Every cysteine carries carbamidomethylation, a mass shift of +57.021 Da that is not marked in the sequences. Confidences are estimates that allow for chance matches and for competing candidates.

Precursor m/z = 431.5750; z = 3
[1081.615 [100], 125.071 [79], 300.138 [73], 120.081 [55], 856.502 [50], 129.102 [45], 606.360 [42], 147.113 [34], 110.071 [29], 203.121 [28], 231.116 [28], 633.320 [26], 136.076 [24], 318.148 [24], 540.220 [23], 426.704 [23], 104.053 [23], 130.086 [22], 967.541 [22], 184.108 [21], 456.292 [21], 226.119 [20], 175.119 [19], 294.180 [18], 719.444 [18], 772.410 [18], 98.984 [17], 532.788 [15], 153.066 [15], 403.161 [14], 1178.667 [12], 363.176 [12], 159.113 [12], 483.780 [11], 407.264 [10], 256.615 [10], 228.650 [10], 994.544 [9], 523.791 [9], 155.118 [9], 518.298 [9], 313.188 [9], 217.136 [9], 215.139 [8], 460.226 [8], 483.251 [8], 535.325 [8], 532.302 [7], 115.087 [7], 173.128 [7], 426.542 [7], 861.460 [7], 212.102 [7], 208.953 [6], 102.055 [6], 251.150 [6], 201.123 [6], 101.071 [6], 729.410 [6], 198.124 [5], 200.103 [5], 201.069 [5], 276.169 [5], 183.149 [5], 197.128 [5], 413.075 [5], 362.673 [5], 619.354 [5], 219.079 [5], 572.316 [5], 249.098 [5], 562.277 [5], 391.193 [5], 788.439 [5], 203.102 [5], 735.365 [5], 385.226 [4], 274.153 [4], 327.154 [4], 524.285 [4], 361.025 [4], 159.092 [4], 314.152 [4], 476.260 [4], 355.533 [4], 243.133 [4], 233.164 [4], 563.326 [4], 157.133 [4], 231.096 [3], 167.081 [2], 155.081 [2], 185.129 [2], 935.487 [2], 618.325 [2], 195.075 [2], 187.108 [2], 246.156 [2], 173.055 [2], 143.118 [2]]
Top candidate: NPPQHIAQLFK
How sure: 99%
PTMs: none
Precursor mass error: -0.4 ppm
Intensity explained: 41%
Precursor neutral mass: 1291.703 Da
Fragment matches: 101.071 [immonium Q], 110.071 [immonium H], 120.081 [immonium F], 129.102 [y1-H2O], 130.086 [y1-NH3], 147.113 [y1], 184.108 [a2], 195.075 [b2-NH3], 212.102 [b2], 276.169 [y2-H2O], 294.180 [y2], 313.188 [int. IAQ], 363.176 [int. PQH], 407.264 [y3], 460.226 [int. PPQH], 476.260 [int. PQHI], 518.298 [y4-NH3], 535.325 [y4], 606.360 [y5], 719.444 [y6], 856.502 [y7], 967.541 [y8-NH3], 1081.615 [y9], 1178.667 [y10]

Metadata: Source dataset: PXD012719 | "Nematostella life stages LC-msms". Sample: Nematostella vectensis. Digestion of the proteins employed trypsin. Measurements were performed with Q Exactive as the instrument. These are deconvoluted peaks, so an ion of higher charge, the precursor included, can appear at its 1+ m/z.